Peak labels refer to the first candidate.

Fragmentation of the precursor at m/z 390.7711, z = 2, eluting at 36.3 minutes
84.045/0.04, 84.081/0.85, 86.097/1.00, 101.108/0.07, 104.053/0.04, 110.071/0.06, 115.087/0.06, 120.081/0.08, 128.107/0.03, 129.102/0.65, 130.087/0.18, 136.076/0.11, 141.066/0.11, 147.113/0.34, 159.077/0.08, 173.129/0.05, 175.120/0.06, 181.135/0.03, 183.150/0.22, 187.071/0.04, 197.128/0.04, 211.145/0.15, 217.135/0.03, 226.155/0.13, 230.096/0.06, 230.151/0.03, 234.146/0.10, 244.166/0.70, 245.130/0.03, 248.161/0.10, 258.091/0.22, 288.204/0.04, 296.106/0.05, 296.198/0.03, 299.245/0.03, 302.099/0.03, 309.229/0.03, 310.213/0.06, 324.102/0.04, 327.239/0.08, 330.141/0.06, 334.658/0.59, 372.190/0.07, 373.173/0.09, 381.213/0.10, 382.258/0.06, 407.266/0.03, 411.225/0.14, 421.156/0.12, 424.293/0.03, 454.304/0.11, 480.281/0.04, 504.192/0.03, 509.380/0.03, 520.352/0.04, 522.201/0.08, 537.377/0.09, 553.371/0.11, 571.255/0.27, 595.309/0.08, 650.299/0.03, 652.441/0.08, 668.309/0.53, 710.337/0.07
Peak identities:
  147.113 y1 +K
  244.166 y2 +P
  454.304 y4 +PI
  553.371 y5 +V
  652.441 y6 +V
  327.239 b3 +KVV
  424.293 b4 +P
  537.377 b5 +I
  129.102 y1-H2O
  130.087 y1-NH3
  226.155 y2-H2O
  211.145 b2-NH3
  309.229 b3-H2O
  310.213 b3-NH3
  407.266 b4-NH3
  520.352 b5-NH3
  101.108 a1
  299.245 a3
  509.380 a5
  382.258 prec-NH3^2
  296.198 int. VVP
  84.081 immonium K-NH3
  86.097 immonium L/I
Candidate peptides:
1. KVVPIPK | 99%
Modified residues: none; Calculated monoisotopic mass: 779.5269 Da; Explained intensity: 54%; Cleavages seen: 6 of 6; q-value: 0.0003; Organism: Bombyx mori; Neutral mass: 779.528 Da; Order taken from the database: none

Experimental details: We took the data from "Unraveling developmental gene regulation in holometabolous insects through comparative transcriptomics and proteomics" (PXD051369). This one is from Bombyx mori. The sample: material: whole animal; time: pupa, day 3 post-pupation; stage: pupa. The peptides come from proteins digested with trypsin. The spectra come from Orbitrap Exploris 480, and fragmentation was by HCD.